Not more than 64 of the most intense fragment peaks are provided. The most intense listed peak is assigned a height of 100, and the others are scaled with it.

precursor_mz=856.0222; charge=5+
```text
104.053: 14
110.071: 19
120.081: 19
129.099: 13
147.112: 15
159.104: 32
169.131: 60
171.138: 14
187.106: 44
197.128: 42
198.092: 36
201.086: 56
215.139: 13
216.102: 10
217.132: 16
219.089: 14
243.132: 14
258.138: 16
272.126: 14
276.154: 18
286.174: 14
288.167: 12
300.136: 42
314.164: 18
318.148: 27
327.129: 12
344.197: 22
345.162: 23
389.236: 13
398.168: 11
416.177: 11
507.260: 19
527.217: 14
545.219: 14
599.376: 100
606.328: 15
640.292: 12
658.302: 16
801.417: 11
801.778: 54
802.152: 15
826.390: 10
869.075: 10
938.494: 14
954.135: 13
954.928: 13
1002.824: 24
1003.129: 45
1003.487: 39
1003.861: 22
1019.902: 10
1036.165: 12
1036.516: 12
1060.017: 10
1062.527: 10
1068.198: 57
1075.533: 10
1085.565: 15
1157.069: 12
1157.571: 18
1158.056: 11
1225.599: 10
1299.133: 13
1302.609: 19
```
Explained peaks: 147.11 -> y1, 276.15 -> y2, 389.24 -> y3, 599.38 -> y5, 938.49 -> y8, 1085.57 -> y9, 1075.53 -> y18^2+, 1157.07 -> y19^2+, 1225.60 -> y20^2+, 1299.13 -> y21^2+, 1002.82 -> y24^3+, 1068.20 -> y26^3+, 416.18 -> b5, 545.22 -> b6, 658.30 -> b7, 327.13 -> b4-H2O, 398.17 -> b5-H2O, 640.29 -> b7-H2O, 272.13 -> internal-AEA, 286.17 -> internal-SVV, 300.14 -> internal-MSV-H2O, 318.15 -> internal-MSV, 344.20 -> internal-PVF, 507.26 -> internal-PVFY, 606.33 -> internal-PVFYV, 104.05 -> Imm-M, 110.07 -> Imm-H, 120.08 -> Imm-F, 1157.57 -> y19^2+ isotope
Candidate: GSAEAELMSVVPVFYVFHYLETGNHWNIFHSDPLIEK
Posterior probability: 0.90
Mods: none
Formula: C200H287N47O56S
Precursor error: -0.7 ppm
Backbone bonds with an ion: 15 of 36
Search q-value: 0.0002

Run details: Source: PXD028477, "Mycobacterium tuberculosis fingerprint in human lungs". Species listed for the study: Homo sapiens and Mycobacterium tuberculosis H37Rv. Recorded for this sample: material: exhaled breath condensate; extract: total protein, trypsin digest. enzyme=trypsin. MS/MS acquired on Q Exactive HF-X.